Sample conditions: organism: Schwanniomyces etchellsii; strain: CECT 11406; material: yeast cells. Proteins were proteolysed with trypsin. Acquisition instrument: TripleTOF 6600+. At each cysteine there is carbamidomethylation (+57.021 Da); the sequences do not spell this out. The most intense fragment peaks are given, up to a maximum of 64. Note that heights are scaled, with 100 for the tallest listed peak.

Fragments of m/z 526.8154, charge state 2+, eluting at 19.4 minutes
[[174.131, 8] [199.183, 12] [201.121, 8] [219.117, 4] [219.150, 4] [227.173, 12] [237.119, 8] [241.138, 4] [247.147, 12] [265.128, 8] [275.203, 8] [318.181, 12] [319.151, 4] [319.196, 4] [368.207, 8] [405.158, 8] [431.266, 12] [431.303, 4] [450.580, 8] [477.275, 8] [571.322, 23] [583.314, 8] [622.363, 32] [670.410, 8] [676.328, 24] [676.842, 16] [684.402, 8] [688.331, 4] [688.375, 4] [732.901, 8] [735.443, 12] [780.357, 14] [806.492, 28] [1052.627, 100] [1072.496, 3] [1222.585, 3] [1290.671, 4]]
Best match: VFAIAFTKR
Match confidence: 98%
PTMs: none
Formula: C51H81N13O11
Error: -1.5 ppm
Precursor neutral mass: 1051.616 Da
Order not shown by the fragments: A5-R9
Annotation:
[[174.131, 8](none) [199.183, 12](none) [201.121, 8](none) [219.117, 4](none) [219.150, 4](a2) [227.173, 12](none) [237.119, 8](none) [241.138, 4](none) [247.147, 12](b2) [265.128, 8](none) [275.203, 8](none) [318.181, 12](b3) [319.151, 4](none) [319.196, 4](none) [368.207, 8](none) [405.158, 8](none) [431.266, 12](b4) [431.303, 4](none) [450.580, 8](none) [477.275, 8](y8(2+)) [571.322, 23](none) [583.314, 8](none) [622.363, 32](y5) [670.410, 8](none) [676.328, 24](none) [676.842, 16](none) [684.402, 8](none) [688.331, 4](none) [688.375, 4](none) [732.901, 8](none) [735.443, 12](y6) [780.357, 14](none) [806.492, 28](y7) [1052.627, 100](precursor) [1072.496, 3](none) [1222.585, 3](none) [1290.671, 4](none)]